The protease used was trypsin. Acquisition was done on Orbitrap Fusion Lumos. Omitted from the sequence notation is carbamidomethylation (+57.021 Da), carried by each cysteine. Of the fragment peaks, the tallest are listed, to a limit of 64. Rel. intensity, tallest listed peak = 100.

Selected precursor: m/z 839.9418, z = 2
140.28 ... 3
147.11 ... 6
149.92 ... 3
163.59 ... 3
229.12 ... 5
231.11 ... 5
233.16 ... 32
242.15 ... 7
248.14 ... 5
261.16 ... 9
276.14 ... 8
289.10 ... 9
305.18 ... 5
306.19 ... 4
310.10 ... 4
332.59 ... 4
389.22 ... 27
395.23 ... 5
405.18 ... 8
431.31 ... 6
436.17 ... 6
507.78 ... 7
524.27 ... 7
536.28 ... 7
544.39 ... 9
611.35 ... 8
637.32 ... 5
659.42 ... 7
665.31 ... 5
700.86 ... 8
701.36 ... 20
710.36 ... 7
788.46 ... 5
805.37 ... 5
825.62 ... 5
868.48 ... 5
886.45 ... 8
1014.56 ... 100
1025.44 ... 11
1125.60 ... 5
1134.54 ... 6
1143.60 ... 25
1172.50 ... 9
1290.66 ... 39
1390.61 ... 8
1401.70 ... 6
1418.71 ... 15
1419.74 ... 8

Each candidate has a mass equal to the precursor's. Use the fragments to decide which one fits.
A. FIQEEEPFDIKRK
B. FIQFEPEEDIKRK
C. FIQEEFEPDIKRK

Answer B: FIQFEPEEDIKRK. In terms of matched b and y ions, the counts are 8 for A, 13 for B and 8 for C.

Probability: 99%
Interpreted peaks:
147.11 y_1
229.12 int. DI
233.16 a_2
242.15 int. IQ
248.14 int. QF-CO
261.16 b_2
276.14 int. QF
389.22 b_3
405.18 int. QFE
431.31 y_3
507.78 y_8^2+
536.28 b_4
544.39 y_4
637.32 y_10-NH3^2+
659.42 y_5
700.86 y_11-H2O^2+
701.36 y_11-NH3^2+
788.46 y_6
1014.56 y_8
1125.60 y_9-H2O
1143.60 y_9
1290.66 y_10
1401.70 y_11-NH3
1418.71 y_11